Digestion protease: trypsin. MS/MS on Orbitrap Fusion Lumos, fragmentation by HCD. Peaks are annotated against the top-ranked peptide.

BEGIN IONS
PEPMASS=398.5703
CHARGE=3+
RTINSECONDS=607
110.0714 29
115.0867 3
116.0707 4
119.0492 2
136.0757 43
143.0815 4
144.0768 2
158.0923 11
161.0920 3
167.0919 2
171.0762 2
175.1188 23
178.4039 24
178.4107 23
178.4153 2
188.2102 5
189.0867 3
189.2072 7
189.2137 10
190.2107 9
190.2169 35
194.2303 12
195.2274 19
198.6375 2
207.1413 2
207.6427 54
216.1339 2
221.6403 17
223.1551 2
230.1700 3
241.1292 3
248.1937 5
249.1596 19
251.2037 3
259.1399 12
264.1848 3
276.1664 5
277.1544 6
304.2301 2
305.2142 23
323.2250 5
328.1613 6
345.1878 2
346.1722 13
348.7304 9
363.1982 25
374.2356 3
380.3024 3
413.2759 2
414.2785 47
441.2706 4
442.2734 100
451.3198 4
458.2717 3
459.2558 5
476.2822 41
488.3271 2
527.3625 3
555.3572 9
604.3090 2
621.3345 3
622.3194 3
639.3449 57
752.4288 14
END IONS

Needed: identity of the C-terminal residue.
That is arginine (R).

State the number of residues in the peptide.
7 residues in total.

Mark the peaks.
175.1188 [y1 +R], 276.1664 [y2 +T], 363.1982 [y3 +S], 476.2822 [y4 +L], 639.3449 [y5 +Y], 752.4288 [y6 +I], 442.2734 [b1 +[TMTpro]-H], 221.6403 [b1²⁺], 555.3572 [b2 +I], 158.0923 [y1-NH3], 259.1399 [y2-NH3], 345.1878 [y3-H2O], 346.1722 [y3-NH3], 458.2717 [y4-H2O], 459.2558 [y4-NH3], 621.3345 [y5-H2O], 622.3194 [y5-NH3], 414.2785 [a1], 527.3625 [a2], 161.0920 [internal ST-CO], 171.0762 [internal ST-H2O], 189.0867 [internal ST], 249.1596 [internal IY-CO], 277.1544 [internal IY], 110.0714 [imm(H)], 136.0757 [imm(Y)], 305.2142 [whole tag]

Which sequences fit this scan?
[TMTpro]-HIYLSTR
Match probability: 0.99